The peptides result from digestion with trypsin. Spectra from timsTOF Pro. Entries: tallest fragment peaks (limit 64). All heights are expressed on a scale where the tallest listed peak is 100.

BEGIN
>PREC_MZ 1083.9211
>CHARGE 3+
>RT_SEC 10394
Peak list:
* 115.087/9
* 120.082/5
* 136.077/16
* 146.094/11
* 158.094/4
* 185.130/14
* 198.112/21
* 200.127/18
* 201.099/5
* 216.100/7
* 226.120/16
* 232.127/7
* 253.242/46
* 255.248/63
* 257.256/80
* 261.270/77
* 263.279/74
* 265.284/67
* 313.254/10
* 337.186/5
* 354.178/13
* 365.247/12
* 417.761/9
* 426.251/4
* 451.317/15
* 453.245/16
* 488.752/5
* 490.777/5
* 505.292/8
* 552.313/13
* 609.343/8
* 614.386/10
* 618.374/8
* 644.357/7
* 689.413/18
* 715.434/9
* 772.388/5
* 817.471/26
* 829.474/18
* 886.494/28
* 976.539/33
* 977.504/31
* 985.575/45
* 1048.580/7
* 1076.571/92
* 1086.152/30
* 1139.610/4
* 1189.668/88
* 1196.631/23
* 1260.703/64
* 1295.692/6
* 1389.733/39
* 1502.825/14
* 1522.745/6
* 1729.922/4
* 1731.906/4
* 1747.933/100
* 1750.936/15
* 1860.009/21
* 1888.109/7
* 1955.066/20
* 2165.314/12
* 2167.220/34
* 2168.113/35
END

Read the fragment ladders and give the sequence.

Neutral mass 3248.741 Da (precursor m/z 1083.9211, 3+).

y series, read from the C-terminus, starting from water plus a proton (19.018):
y1 451.317: +432.299 = K(+304.21)
y2 614.386: +163.069 = Y
y3 715.434: +101.048 = T
y4 829.474: +114.040 = N
y5 976.539: +147.065 = F
y6 1139.610: +163.071 = Y
y7 1196.631: +57.021 = G
y8 1295.692: +99.061 = V
y? 1747.933: +452.241 = an unassigned stretch
Spacing between the final y ion and MH+: 1501.82 = an unassigned stretch

b series from the N-terminal end, starting value H+ (1.007):
b2 505.292: +504.285 = a gap that fits A + E, after taking off the terminal +304.21 (order open)
b3 618.374: +113.082 = L/I
b4 689.413: +71.039 = A
b5 817.471: +128.058 = Q
b6 977.504: +160.033 = C(+57.02)
b7 1076.571: +99.067 = V
b8 1189.668: +113.097 = L/I
b9 1260.703: +71.035 = A
b10 1389.733: +129.030 = E
b11 1502.825: +113.092 = L/I
b? 1955.066: +452.241 = an unassigned stretch

Reading, N- to C-terminus: {504.285}LAQC[Carbamidomethyl]VLAEL{452.241}VGYFNTYK[TMTpro] (unresolved stretches are given as masses). L stands for leucine or isoleucine, which have the same mass.

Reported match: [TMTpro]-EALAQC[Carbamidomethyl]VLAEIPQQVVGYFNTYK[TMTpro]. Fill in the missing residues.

The gap of 504.285 is [TMTpro]-EA, calculated 504.287.
The gap of 452.241 is PQQV, calculated 452.238.
Peptide mass: 3248.740 Da (calculated).

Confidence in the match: near certain
Ions assigned: [(451.317, "y1"), (614.386, "y2"), (715.434, "y3"), (829.474, "y4"), (976.539, "y5"), (1139.610, "y6"), (1196.631, "y7"), (1295.692, "y8"), (1747.933, "y12"), (505.292, "b2"), (618.374, "b3"), (689.413, "b4"), (817.471, "b5"), (977.504, "b6"), (1076.571, "b7"), (1189.668, "b8"), (1260.703, "b9"), (1389.733, "b10"), (1502.825, "b11"), (1955.066, "b15"), (1729.922, "y12-H2O"), (1048.580, "a7"), (185.130, "int AL"), (216.100, "int NT"), (226.120, "int PQ"), (354.178, "int PQQ"), (453.245, "int PQQV"), (552.313, "int PQQVV"), (120.082, "Imm-F"), (136.077, "Imm-Y")]